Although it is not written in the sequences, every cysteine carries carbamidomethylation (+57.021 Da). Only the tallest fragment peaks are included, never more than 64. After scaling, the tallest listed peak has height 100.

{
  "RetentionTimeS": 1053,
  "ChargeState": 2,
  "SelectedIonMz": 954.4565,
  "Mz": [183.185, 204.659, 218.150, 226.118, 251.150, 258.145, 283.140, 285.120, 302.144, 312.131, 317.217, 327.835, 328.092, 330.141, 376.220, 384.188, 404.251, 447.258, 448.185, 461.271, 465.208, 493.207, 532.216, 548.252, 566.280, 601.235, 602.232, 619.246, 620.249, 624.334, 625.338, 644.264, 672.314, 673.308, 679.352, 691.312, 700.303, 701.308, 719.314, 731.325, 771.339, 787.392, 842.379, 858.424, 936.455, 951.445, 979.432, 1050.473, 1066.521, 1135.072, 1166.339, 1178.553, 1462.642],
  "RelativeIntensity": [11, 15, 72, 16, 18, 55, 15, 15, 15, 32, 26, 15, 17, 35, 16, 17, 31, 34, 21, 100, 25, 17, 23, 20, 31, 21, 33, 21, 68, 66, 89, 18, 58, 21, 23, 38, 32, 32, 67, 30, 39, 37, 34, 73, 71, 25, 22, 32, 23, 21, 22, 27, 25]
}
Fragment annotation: y3 376.220, y4 447.258, y8 787.392, y9 858.424, y11 1066.521, b7 700.303, b8 771.339, b9 842.379, b10 979.432, b11 1050.473, b16 2+ 731.325, y2-NH3 258.145, a7 672.314, a10 951.445, int AGP 226.118
Candidates, best first:
  MSSISGHAAHAAGPADATQK	90%
Formula: C78H126N26O28S
Calculated mass: 1906.8956 Da
Intensity explained: 30%
Backbone bonds with an ion: 8 of 19
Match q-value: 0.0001
Order taken from the database: M1-H7, G13-D16, T18-K20

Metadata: Biological source: Leishmania mexicana MHOM/GT/2001/U1103. Recorded for this sample: strain: MHOM/GT/2001/U1103 Cas9 T7; material: flagellar skeletons (axonemes) of promastigotes; genotype: parental (Cas9 T7); extract: detergent- and salt-insoluble flagellar skeleton fraction. Protein cleavage by trypsin. MS2 spectra: HCD, acquired on Q Exactive.